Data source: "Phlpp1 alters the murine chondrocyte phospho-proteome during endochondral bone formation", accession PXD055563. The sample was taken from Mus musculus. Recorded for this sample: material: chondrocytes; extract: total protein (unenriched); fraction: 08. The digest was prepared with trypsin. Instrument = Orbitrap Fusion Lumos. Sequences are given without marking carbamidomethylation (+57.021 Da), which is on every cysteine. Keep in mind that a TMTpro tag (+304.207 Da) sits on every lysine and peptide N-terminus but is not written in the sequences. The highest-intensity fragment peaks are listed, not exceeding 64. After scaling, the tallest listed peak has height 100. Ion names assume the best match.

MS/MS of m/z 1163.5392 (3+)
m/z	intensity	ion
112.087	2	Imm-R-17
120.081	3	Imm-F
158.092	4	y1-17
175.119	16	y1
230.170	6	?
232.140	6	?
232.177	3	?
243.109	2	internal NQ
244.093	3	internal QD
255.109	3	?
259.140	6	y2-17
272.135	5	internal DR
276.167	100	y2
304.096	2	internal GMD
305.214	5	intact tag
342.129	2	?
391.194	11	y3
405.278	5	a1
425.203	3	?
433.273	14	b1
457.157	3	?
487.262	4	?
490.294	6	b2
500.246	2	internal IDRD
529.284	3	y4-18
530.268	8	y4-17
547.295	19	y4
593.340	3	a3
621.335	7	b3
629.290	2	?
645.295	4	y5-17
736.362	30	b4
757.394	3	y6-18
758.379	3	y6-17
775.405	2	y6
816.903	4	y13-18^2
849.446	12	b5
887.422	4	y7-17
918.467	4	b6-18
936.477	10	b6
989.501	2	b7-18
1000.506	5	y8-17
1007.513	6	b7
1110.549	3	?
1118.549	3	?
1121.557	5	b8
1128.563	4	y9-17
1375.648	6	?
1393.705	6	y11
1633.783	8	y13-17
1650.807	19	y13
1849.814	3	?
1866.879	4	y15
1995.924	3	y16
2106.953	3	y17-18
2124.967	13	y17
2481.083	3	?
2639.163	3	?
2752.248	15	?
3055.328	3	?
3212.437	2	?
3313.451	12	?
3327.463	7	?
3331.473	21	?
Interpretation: QGMDLSANQDEETDQETFQLEIDRDTR
Reliability: 0.99
PTMs: only the fixed ones
Elemental formula: C136[13C]7H227N39[15N]2O58S
Theoretical neutral mass: 3487.5970 Da
Cleavages seen: 18 of 26
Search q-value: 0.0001
Species: Mus musculus
Residues whose order the peaks leave open: Q9-D10, T13-D14, Q15-E16, T17-E21, I22-D23